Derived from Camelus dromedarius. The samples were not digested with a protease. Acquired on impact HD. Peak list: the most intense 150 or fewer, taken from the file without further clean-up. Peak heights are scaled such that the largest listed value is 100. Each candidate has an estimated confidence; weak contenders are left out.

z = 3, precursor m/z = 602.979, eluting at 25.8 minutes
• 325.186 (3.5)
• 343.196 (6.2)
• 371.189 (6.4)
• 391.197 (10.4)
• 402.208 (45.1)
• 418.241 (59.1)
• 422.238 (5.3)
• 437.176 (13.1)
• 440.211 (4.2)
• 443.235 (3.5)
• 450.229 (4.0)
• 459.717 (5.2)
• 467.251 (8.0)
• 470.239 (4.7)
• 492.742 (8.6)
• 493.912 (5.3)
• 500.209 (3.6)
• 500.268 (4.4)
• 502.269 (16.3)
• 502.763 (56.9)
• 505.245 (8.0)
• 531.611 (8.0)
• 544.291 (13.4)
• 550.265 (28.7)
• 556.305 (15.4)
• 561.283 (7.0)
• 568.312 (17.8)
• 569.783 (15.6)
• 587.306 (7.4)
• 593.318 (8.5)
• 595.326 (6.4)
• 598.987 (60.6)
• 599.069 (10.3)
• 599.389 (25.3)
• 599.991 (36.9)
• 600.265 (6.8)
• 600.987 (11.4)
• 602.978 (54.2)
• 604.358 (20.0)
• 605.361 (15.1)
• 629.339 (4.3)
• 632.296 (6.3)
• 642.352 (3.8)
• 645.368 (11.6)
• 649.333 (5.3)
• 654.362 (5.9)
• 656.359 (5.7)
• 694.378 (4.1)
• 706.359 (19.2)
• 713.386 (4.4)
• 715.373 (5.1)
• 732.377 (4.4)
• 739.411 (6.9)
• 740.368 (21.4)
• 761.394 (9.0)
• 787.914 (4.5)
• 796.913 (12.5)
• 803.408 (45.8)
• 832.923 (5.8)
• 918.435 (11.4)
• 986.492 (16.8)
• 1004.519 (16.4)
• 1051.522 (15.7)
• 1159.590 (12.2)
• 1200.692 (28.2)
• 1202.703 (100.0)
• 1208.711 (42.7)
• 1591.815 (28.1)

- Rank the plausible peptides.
  AAFTKNQKDPGVLDRM[Oxidation]
Match probability: 99%

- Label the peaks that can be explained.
  502.763 -> b9++ | 602.978 -> prec+++ | 803.408 -> y7 | 402.208 -> y7++ | 550.265 -> y4 | 706.359 -> y6 | 1004.519 -> b9 | 502.269 -> b5-NH3 | 437.176 -> y3 | 918.435 -> y8 | 391.197 -> b4 | 761.394 -> b7 | 739.411 -> y7-CH4SO | 832.923 -> y14++ | 649.333 -> y5 | 459.717 -> y8++ | 629.339 -> b12++

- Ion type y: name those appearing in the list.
  y3, y4, y5, y6, y7, y8 and y14.

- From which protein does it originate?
  Protein S100 (Cadr_000024812, A0A5N4CPZ2), residues 48 to 63.

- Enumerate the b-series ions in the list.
  b4, b7, b9 and b12.